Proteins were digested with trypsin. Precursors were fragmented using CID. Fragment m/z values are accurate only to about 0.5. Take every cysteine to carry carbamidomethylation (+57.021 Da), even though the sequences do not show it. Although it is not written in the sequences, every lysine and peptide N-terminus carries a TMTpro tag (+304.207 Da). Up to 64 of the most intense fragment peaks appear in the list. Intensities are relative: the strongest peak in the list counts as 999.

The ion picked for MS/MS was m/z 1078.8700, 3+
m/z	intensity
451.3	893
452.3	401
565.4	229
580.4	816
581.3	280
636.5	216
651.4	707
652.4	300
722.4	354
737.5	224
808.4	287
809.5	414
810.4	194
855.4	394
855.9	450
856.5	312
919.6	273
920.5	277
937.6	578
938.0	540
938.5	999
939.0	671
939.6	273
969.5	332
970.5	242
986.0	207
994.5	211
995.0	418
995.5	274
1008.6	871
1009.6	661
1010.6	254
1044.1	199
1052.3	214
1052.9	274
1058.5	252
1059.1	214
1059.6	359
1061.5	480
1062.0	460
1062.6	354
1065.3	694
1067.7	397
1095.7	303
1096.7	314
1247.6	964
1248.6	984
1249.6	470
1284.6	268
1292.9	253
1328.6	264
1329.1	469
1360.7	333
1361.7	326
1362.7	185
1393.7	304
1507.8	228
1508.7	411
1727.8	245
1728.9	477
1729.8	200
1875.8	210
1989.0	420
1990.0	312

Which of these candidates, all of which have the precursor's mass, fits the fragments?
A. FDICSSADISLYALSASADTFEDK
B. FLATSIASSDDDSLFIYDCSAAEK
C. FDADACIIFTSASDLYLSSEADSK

B, peptide FLATSIASSDDDSLFIYDCSAAEK.

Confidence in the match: 99%
Fragment assignments: y1 = 451.3 | b2 = 565.4 | y2 = 580.4 | y2 M+1 = 581.3 | b3 = 636.5 | y3 = 651.4 | y3 M+1 = 652.4 | y4 = 722.4 | b4 = 737.5 | b13²⁺ = 808.4 | y5 = 809.5 | y5 M+1 = 810.4 | b14-H2O²⁺ = 855.4 | b6-H2O = 919.6 | b6-NH3 = 920.5 | b6 = 937.6 | b15²⁺ = 938.0 | y6 = 969.5 | y6 M+1 = 970.5 | b16-H2O²⁺ or b16-NH3²⁺ = 986.0 | b16²⁺ = 994.5 | b7 = 1008.6 | b7 M+1 = 1009.6 | b8 = 1095.7 | y8 = 1247.6 | b21²⁺ = 1292.9 | b22²⁺ = 1328.6 | y9 = 1360.7 | y9 M+1 = 1361.7 | y10 = 1507.8 | b14 = 1727.8